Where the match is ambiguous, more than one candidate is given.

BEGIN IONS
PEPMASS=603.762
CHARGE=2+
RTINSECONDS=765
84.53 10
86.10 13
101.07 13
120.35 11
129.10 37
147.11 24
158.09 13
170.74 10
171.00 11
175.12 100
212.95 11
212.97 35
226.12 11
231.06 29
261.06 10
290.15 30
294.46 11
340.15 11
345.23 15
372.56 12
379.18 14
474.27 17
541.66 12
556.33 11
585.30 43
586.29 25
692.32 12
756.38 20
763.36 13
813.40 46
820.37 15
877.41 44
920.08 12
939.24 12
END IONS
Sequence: DDVGGAQNAGM[+15.9949]R
Estimated probability: 99%
Molecular formula: C45H75N17O20S
Monoisotopic mass: 1205.5095 Da
Bond coverage: 7 of 11
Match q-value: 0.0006
Protein: Haloacid dehalogenase-like hydrolase domain-containing protein 2 (HDHD2, Q3ZCH9)
Position in protein: 208-219
Measured neutral mass: 1205.509 Da
Order not fixed by the main ion series: Q7-A9, G10-M11
Fragment assignments:
mz,ion
101.07,Q immonium
158.09,y1-17
175.12,y1
231.06,b2
379.18,y3
692.32,y6
756.38,y8-64
763.36,y7
813.40,y9-64
820.37,y8
877.41,y9

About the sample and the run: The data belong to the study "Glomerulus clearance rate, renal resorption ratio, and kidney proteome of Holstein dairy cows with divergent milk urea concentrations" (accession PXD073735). The biological material was derived from Bos taurus. Experimental condition: strain: German Holstein; material: kidney cortex and medulla; medium: total mixed ration, 15% crude protein. The digestion used trypsin. Measured on Q Exactive HF.